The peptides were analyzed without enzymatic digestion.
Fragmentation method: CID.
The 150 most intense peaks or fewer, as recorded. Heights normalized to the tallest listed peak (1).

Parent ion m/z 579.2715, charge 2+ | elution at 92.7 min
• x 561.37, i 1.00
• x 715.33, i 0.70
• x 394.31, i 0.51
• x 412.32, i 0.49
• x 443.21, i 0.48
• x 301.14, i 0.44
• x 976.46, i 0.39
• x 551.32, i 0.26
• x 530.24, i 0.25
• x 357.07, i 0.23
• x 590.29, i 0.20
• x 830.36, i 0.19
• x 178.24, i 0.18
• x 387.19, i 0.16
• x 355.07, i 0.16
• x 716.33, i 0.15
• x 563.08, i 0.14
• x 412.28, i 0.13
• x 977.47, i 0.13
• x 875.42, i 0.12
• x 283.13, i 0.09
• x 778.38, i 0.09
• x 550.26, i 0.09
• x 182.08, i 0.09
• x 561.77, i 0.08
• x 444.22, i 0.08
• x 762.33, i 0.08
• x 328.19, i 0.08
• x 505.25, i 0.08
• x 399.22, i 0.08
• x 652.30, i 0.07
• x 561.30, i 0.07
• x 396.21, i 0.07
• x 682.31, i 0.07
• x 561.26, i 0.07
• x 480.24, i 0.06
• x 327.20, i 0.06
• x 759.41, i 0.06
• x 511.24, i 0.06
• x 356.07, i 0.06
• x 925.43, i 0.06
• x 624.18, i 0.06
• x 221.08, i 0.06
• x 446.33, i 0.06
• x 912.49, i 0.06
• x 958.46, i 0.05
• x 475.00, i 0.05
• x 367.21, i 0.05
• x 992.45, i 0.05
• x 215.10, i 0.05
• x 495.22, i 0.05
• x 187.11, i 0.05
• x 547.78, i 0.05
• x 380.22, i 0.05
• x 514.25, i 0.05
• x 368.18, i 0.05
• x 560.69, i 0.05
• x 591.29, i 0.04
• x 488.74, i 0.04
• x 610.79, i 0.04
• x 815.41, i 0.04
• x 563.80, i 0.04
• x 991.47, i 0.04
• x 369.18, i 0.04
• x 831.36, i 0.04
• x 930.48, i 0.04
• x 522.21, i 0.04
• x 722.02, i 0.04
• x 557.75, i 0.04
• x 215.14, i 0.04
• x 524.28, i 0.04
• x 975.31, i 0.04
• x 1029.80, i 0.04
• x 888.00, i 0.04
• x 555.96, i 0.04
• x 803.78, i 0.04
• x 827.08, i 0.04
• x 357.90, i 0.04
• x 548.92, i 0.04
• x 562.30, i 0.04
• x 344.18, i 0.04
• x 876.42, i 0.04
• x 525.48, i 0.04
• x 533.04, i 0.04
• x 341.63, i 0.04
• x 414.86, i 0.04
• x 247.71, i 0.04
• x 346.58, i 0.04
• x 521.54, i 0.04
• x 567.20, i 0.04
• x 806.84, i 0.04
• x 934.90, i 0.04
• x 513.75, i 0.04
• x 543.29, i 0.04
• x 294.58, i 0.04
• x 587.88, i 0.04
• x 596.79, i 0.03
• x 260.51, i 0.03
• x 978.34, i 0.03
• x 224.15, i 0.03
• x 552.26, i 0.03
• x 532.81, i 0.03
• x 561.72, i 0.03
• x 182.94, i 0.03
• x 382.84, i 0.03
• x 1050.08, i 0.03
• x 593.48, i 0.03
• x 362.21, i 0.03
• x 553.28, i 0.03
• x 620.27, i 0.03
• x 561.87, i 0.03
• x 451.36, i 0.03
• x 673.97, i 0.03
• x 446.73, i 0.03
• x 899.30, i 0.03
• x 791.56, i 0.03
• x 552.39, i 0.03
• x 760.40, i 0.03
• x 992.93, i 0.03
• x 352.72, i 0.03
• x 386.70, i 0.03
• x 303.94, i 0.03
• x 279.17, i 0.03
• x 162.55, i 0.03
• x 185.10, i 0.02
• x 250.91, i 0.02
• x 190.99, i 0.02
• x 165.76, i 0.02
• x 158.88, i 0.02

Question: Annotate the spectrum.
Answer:
182.08	y1
187.11	a2
215.10	b2
283.13	y2
328.19	b3
387.19	int. GDLT
396.21	y3
443.21	b4
444.22	b4 isotope
511.24	y4
550.26	y5-H2O
590.29	b5
591.29	b5 isotope
715.33	y6
716.33	y6 isotope
762.33	b7
830.36	y7
831.36	y7 isotope
875.42	b8
876.42	b8 isotope
925.43	y8-H2O
958.46	b9-H2O
976.46	b9
977.47	b9 isotope

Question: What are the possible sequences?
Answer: DVLDFGDLTY
Confidence in the match: 0.99
Other candidates: none close